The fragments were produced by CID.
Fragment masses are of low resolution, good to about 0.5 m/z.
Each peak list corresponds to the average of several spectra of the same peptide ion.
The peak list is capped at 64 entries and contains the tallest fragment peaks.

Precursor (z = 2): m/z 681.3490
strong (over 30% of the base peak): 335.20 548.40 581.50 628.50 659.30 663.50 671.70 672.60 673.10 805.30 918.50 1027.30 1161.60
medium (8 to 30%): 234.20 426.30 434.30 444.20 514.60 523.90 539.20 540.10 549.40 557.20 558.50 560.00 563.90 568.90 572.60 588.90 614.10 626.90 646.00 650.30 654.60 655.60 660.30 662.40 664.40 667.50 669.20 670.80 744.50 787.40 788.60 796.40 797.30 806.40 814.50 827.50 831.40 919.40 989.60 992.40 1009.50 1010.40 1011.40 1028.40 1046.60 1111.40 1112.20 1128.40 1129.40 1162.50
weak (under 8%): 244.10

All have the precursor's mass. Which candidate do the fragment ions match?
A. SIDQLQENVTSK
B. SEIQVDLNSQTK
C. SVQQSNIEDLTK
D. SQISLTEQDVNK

A; SIDQLQENVTSK. b and y ions matched to peaks: 15 for A, 3 for B, 2 for C and 0 for D.

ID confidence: confident
Peak annotations:
  234.20 y2
  335.20 y3
  434.30 y4
  548.40 y5
  805.30 y7
  918.50 y8
  1046.60 y9
  523.90 y9++
  1161.60 y10
  581.50 y10++
  444.20 b4
  557.20 b5
  814.50 b7
  1027.30 b9
  1128.40 b10
  787.40 y7-H2O
  426.30 b4-H2O
  539.20 b5-H2O
  796.40 b7-H2O
  1009.50 b9-H2O
  1010.40 b9-NH3
  672.60 p-H2O++
  549.40 y5 isotope
  806.40 y7 isotope
  919.40 y8 isotope
  1011.40 b9-NH3 isotope
  1028.40 b9 isotope
  1129.40 b10 isotope
  1162.50 y10 isotope